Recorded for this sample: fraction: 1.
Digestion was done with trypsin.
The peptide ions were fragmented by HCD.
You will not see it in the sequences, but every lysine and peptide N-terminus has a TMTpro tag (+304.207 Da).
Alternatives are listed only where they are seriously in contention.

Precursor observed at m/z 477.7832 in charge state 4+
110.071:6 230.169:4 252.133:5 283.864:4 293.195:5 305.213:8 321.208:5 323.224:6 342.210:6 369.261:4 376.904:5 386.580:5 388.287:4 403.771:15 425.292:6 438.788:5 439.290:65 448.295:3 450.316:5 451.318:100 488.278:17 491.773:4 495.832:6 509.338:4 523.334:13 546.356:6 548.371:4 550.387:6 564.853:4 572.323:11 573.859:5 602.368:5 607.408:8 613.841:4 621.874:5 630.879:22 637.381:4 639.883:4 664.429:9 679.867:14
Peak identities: y1 (451.318), b3-H3PO4 2+ (439.290), b8-H3PO4 2+ (630.879), b3 2+ (488.278), b2-H3PO4 2+ (403.771), b8 2+ (679.867), b5-H3PO4 2+ (523.334), b5 2+ (572.323), y4 (664.429), y3 (607.408), tag ion (305.213), y2 (550.387), b7-H3PO4 2+ (602.368), b6-H3PO4 2+ (573.859), b1 2+ (369.261), b6-H2O 2+ (613.841)
Proposed sequence: KS[+79.9663]APATGGVK
Conf.: 99%
Other candidates: n/a
PTMs: phosphorylation on S2 | Molecular formula: C63[13C]21H146N15[15N]6O25P | Calculated monoisotopic mass: 1907.1063 Da | Share of listed intensity explained: 73%